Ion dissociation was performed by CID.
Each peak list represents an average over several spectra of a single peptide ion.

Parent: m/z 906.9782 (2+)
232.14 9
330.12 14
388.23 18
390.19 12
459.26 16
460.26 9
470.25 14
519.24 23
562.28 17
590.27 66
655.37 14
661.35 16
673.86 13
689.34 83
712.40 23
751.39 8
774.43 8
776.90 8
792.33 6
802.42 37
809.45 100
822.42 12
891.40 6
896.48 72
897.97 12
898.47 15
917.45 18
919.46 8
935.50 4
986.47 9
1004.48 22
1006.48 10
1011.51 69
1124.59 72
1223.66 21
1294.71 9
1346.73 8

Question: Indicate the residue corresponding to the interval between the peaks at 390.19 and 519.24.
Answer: Observed 129.05, residue mass 129.04, matched to glutamate (E).

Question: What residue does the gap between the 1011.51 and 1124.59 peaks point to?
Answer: The separation is 113.08, consistent with leucine or isoleucine (L/I) at residue mass 113.08.

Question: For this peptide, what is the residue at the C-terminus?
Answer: Arginine (R).

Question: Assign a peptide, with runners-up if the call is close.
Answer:
1. FLEEAVLDSPGPVAGVGR (firm)

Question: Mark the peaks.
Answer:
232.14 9 y2
330.12 14 int. EEA
388.23 18 y4
390.19 12 b3
459.26 16 y5
460.26 9 y5 M+1
470.25 14 ?
519.24 23 b4
562.28 17 a5
590.27 66 b5
655.37 14 y7
661.35 16 a6
673.86 13 ?
689.34 83 b6
712.40 23 y8
751.39 8 ?
774.43 8 a7
776.90 8 y16++
792.33 6 ?
802.42 37 b7
809.45 100 y9
822.42 12 ?
891.40 6 ?
896.48 72 y10
897.97 12 p-H2O++
898.47 15 p-NH3++
917.45 18 b8
919.46 8 ?
935.50 4 ?
986.47 9 b9-H2O
1004.48 22 b9
1006.48 10 ?
1011.51 69 y11
1124.59 72 y12
1223.66 21 y13
1294.71 9 y14
1346.73 8 ?

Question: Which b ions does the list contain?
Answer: b3, b4, b5, b6, b7, b8 and b9.

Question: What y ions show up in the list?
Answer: y2, y4, y5, y7, y8, y9, y10, y11, y12, y13, y14 and y16.